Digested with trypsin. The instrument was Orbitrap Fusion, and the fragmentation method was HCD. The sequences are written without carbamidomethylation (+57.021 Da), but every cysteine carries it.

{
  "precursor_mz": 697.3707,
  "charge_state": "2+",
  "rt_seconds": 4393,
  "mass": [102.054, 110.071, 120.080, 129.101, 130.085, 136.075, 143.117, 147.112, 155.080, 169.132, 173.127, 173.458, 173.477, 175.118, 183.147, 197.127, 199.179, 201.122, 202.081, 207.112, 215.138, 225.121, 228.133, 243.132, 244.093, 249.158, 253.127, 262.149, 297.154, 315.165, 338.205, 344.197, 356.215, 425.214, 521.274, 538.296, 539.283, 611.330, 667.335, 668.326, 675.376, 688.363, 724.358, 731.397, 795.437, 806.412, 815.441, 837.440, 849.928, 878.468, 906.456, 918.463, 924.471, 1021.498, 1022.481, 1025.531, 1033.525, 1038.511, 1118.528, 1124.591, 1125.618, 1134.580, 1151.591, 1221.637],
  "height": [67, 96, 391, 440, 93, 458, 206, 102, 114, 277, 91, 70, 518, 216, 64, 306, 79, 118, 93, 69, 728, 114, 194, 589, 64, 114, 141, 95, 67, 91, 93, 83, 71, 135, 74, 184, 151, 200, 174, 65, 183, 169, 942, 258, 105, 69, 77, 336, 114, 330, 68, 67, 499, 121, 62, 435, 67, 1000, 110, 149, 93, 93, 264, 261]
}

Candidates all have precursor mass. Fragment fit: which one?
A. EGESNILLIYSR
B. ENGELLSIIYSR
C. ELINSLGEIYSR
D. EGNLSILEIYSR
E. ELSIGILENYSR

ELINSLGEIYSR (C). Count of matched b and y ions: 4 for A, 5 for B, 12 for C, 5 for D and 5 for E.

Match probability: 0.99
Fragment annotation: y_1 at 175.118 | y_2 at 262.149 | y_3 at 425.214 | y_4 at 538.296 | y_5 at 667.335 | y_6 at 724.358 | y_7 at 837.440 | y_8 at 924.471 | y_9 at 1038.511 | y_10 at 1151.591 | b_2 at 243.132 | b_3 at 356.215 | y_8-H2O at 906.456 | y_10-NH3 at 1134.580 | b_2-H2O at 225.121 | b_3-H2O at 338.205 | b_5-H2O at 539.283 | a_1 at 102.054 | a_2 at 215.138 | prec-H2O^2 at 688.363 | SL-CO internal at 173.127 | SL internal at 201.122 | NS internal at 202.081 | IN internal at 228.133 | INS-H2O internal at 297.154 | INS internal at 315.165 | Y immonium at 136.075